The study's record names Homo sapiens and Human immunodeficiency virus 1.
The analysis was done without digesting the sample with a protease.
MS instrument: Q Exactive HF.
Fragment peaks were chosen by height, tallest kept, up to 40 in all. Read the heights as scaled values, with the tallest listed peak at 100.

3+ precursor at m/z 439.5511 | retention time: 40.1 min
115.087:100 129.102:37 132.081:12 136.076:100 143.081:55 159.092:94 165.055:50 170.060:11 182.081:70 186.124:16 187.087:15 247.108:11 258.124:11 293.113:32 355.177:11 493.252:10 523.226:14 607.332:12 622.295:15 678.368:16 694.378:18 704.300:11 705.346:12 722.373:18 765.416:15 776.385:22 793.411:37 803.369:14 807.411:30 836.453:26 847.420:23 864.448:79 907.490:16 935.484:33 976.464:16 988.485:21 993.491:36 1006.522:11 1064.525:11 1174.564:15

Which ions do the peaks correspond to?
182.081 y_1, 704.300 y_7, 803.369 y_8, 988.485 y_10, 1174.564 y_11, 143.081 b_2, 864.448 b_9, 935.484 b_10, 1006.522 b_11, 293.113 y_2-H2O, 847.420 b_9-NH3, 115.087 a_2, 836.453 a_9, 907.490 a_10, 186.124 internal-GK, 258.124 internal-AW, 136.076 immonium Y, 159.092 immonium W

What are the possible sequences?
AAWGKVGGHAAEY (high, 98%)

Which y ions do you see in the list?
y1, y7, y8, y10 and y11.

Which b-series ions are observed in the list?
b2, b9, b10 and b11.

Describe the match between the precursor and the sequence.
The theoretical m/z is 439.5509, which gives an error of +0.4 ppm.

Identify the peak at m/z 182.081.
m/z 182.081: y_1, the last residue (Y), charge 1+.